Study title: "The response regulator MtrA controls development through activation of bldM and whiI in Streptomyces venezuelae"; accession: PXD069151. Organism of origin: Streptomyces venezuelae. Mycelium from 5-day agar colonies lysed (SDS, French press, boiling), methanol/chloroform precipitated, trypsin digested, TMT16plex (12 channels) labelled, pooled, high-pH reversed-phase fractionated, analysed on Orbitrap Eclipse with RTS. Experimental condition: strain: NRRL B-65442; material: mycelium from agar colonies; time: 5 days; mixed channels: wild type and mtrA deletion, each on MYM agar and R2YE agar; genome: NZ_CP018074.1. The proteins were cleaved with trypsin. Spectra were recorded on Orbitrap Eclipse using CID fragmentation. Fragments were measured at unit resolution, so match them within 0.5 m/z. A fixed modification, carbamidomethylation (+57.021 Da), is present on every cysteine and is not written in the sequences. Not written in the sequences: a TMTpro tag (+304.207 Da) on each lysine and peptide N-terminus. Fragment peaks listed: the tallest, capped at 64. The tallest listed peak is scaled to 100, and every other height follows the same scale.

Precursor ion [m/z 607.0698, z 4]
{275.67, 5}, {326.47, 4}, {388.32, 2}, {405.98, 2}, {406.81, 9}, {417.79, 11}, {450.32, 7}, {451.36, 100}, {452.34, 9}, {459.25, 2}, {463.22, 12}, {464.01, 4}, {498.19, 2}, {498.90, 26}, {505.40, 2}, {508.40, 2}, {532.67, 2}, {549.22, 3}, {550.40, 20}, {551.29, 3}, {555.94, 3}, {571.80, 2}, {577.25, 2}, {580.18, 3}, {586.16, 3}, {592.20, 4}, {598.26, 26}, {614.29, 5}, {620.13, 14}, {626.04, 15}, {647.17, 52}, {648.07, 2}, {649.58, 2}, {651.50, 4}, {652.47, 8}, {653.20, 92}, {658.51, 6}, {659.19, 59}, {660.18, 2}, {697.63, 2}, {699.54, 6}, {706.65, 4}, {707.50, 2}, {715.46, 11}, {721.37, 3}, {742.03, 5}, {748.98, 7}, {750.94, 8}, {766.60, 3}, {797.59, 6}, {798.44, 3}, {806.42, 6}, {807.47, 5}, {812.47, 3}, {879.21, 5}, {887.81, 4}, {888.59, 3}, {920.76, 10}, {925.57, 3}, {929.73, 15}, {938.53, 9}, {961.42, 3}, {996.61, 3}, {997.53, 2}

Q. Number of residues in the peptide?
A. It has 16 residues.

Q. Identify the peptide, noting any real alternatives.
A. EAFCLANTDAVDYTVK (confidence 99%)

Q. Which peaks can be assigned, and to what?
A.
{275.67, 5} n/a, {326.47, 4} n/a, {388.32, 2} n/a, {405.98, 2} n/a, {406.81, 9} b4^2, {417.79, 11} n/a, {450.32, 7} n/a, {451.36, 100} y1, {452.34, 9} y1 isotope, {459.25, 2} n/a, {463.22, 12} n/a, {464.01, 4} n/a, {498.19, 2} n/a, {498.90, 26} b6^2, {505.40, 2} b2, {508.40, 2} n/a, {532.67, 2} n/a, {549.22, 3} n/a, {550.40, 20} y2, {551.29, 3} y2 isotope, {555.94, 3} n/a, {571.80, 2} n/a, {577.25, 2} n/a, {580.18, 3} n/a, {586.16, 3} n/a, {592.20, 4} n/a, {598.26, 26} n/a, {614.29, 5} n/a, {620.13, 14} n/a, {626.04, 15} n/a, {647.17, 52} n/a, {648.07, 2} n/a, {649.58, 2} n/a, {651.50, 4} y3, {652.47, 8} b3, {653.20, 92} n/a, {658.51, 6} y9^2, {659.19, 59} n/a, {660.18, 2} n/a, {697.63, 2} n/a, {699.54, 6} b10^2, {706.65, 4} n/a, {707.50, 2} n/a, {715.46, 11} y10^2, {721.37, 3} n/a, {742.03, 5} n/a, {748.98, 7} b11^2, {750.94, 8} y11^2, {766.60, 3} n/a, {797.59, 6} n/a, {798.44, 3} n/a, {806.42, 6} b12^2, {807.47, 5} n/a, {812.47, 3} b4, {879.21, 5} n/a, {887.81, 4} n/a, {888.59, 3} n/a, {920.76, 10} n/a, {925.57, 3} b5, {929.73, 15} y5 or b14-H2O^2, {938.53, 9} b14^2, {961.42, 3} n/a, {996.61, 3} n/a, {997.53, 2} n/a

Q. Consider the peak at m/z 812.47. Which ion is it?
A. m/z 812.47 is assigned as b4, that is, the first 4 residues (EAFC), charge 1+.

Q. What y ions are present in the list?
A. y1, y2, y3, y9, y10 and y11.